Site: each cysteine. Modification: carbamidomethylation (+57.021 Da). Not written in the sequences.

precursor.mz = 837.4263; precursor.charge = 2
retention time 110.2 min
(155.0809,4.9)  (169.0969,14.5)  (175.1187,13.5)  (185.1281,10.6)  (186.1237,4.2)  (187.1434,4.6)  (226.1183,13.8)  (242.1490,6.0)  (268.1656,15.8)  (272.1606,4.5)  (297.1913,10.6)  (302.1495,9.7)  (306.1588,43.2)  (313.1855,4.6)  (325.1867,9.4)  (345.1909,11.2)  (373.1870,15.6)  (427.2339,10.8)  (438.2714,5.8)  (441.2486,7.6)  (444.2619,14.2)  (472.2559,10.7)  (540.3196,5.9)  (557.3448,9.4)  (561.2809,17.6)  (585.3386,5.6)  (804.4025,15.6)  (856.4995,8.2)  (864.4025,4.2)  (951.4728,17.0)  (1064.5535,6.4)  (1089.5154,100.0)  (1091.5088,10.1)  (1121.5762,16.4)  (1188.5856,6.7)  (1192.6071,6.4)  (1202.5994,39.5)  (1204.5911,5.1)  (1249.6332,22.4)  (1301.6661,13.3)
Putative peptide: FGPAVLPQMQAIDMR, confident
Modifications: none
Intensity explained: 66%
From protein: Replication restart protein PriA (priA, Q5LNS6)
Taxon: Ruegeria pomeroyi
Precursor neutral mass: 1672.838 Da
Assignments: int(GP) at 155.0809; int(PA) at 169.0969; y1 at 175.1187; int(AI) at 185.1281; int(PQ) at 226.1183; int(PAV) at 268.1656; b3 at 302.1495; y2 at 306.1588; int(QAI) at 313.1855; int(GPAV) at 325.1867; a4 at 345.1909; b4 at 373.1870; int(VLPQ) at 438.2714; a5 at 444.2619; b5 at 472.2559; a6 at 557.3448; b6 at 585.3386; y7 at 864.4025; y9 at 1089.5154; y10 at 1202.5994; y11 at 1301.6661

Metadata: Organisms in this study: Alteromonas macleodii and Ruegeria pomeroyi DSS-3. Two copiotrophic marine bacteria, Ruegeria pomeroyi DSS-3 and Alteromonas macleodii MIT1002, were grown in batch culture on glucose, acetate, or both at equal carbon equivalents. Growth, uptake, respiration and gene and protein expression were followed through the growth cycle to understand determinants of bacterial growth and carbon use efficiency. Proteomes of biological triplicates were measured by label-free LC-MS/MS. Experimental condition: strain: DSS-3; material: cells; medium: acetate. Peptides were generated by digestion with trypsin. Measured on Orbitrap Fusion.